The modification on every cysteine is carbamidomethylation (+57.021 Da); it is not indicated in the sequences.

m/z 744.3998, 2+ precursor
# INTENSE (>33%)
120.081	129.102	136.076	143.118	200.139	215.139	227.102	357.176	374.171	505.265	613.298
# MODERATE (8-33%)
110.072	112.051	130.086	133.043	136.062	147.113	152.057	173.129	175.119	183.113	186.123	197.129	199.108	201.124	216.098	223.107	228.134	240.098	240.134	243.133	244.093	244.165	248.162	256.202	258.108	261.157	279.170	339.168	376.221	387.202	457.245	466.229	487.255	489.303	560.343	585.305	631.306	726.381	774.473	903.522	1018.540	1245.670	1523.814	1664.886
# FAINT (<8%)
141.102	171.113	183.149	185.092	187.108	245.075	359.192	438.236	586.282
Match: LENLDETIALQTK
Estimated confidence: 0.99
Formula: C64H110N16O24; Calculated monoisotopic mass: 1486.7879 Da; Error: -1.9 ppm; Backbone bonds with an ion: 10 of 12; Organism: Mus musculus
Fragment annotation:
m/z 129.10: y1-H2O
m/z 130.09: y1-NH3
m/z 147.11: y1
m/z 215.14: a2
m/z 243.13: b2
m/z 248.16: y2
m/z 339.17: b3-H2O
m/z 357.18: b3
m/z 359.19: y3-NH3
m/z 376.22: y3
m/z 489.30: y4
m/z 560.34: y5
m/z 774.47: y7
m/z 903.52: y8
m/z 1018.54: y9
m/z 1245.67: y11

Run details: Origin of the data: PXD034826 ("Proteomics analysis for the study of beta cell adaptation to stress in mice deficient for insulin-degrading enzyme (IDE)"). organism=Mus musculus. Recorded for this sample: strain: NOD; material: pancreatic islets. The digest was prepared with trypsin. Acquired on timsTOF. These are deconvoluted peaks, so an ion of higher charge, the precursor included, can appear at its 1+ m/z.